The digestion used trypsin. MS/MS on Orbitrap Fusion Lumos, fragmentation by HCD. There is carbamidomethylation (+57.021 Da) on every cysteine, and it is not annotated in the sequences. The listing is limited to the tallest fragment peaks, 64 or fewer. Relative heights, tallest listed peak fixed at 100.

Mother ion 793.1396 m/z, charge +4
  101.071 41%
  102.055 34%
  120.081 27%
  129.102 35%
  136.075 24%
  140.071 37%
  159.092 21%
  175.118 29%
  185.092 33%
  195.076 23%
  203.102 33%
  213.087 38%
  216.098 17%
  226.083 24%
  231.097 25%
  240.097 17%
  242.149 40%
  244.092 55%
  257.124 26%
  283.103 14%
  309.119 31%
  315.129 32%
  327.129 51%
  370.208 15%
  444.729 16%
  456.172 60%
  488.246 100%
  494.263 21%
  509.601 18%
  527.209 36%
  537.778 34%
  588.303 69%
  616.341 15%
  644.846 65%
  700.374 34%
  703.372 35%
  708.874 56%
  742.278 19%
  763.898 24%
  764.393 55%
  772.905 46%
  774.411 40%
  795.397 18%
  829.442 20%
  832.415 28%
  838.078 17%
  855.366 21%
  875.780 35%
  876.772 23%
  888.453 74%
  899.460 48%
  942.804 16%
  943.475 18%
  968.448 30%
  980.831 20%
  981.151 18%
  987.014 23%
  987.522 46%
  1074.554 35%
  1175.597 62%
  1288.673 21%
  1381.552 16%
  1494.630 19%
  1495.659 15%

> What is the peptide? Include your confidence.
ETNEAIECHLSDLLQQLTSVNASKPSER - 0.99

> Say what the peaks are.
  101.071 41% imm Q
  102.055 34% a1
  120.081 27% n/a
  129.102 35% n/a
  136.075 24% n/a
  140.071 37% n/a
  159.092 21% n/a
  175.118 29% y1
  185.092 33% internal PS
  195.076 23% n/a
  203.102 33% a2
  213.087 38% b2-H2O
  216.098 17% internal TN
  226.083 24% internal NE-H2O
  231.097 25% b2
  240.097 17% n/a
  242.149 40% internal LQ
  244.092 55% internal NE
  257.124 26% internal QQ
  283.103 14% n/a
  309.119 31% n/a
  315.129 32% internal NEA
  327.129 51% b3-H2O
  370.208 15% internal LQQ
  444.729 16% y8(2+)
  456.172 60% b4-H2O
  488.246 100% y4
  494.263 21% y9(2+)
  509.601 18% n/a
  527.209 36% b5-H2O
  537.778 34% y10(2+)
  588.303 69% y11(2+)
  616.341 15% y5
  644.846 65% y12(2+)
  700.374 34% n/a
  703.372 35% y6
  708.874 56% y13(2+)
  742.278 19% n/a
  763.898 24% y14-H2O(2+)
  764.393 55% y14-NH3(2+)
  772.905 46% y14(2+)
  774.411 40% y7
  795.397 18% n/a
  829.442 20% y15(2+)
  832.415 28% n/a
  838.078 17% y22(3+)
  855.366 21% n/a
  875.780 35% y23(3+)
  876.772 23% n/a
  888.453 74% y8
  899.460 48% y24(3+)
  942.804 16% n/a
  943.475 18% n/a
  968.448 30% n/a
  980.831 20% n/a
  981.151 18% n/a
  987.014 23% y18(2+)
  987.522 46% y9
  1074.554 35% y10
  1175.597 62% y11
  1288.673 21% y12
  1381.552 16% n/a
  1494.630 19% n/a
  1495.659 15% n/a

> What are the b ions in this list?
b2.

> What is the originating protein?
Serine/threonine-protein kinase PLK1 (Plk1, Q07832), residues 365 to 392.